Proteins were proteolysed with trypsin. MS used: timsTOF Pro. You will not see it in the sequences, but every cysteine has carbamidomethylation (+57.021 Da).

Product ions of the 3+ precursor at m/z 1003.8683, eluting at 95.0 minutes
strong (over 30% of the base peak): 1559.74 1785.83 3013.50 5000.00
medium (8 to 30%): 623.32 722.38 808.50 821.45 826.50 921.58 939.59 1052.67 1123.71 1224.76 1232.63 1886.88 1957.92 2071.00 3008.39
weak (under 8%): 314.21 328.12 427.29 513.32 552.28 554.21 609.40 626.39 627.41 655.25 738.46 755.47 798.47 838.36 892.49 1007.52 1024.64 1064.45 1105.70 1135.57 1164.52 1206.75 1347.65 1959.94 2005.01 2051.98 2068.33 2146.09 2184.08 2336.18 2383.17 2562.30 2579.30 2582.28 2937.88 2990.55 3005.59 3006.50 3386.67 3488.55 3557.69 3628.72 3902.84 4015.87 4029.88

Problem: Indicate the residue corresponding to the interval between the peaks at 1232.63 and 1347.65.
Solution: It works out to 115.02, which fits aspartate (D) (residue mass 115.03).

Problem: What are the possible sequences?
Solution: TVLLSLQALLATPEPDDPQDAVVANQYK (99%)

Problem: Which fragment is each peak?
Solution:
552.28  y4
623.32  y5
722.38  y6
821.45  y7
892.49  y8
1007.52  y9
1135.57  y10
1232.63  y11
1347.65  y12
1559.74  y14
1785.83  y16
1886.88  y17
1957.92  y18
2071.00  y19
2184.08  y20
2383.17  y22
314.21  b3
427.29  b4
627.41  b6
755.47  b7
826.50  b8
939.59  b9
1052.67  b10
1123.71  b11
1224.76  b12
609.40  b6-H2O
808.50  b8-H2O
921.58  b9-H2O
1105.70  b11-H2O
1206.75  b12-H2O
328.12  int PDD
554.21  int PEPDD

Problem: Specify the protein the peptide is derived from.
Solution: ABC-type glutathione-S-conjugate transporter (XAT740_LOCUS43666, A0A815XSZ0, Adineta ricciae), residues 119 to 146 (shared; other genes: 11).

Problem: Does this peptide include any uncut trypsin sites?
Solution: It has none.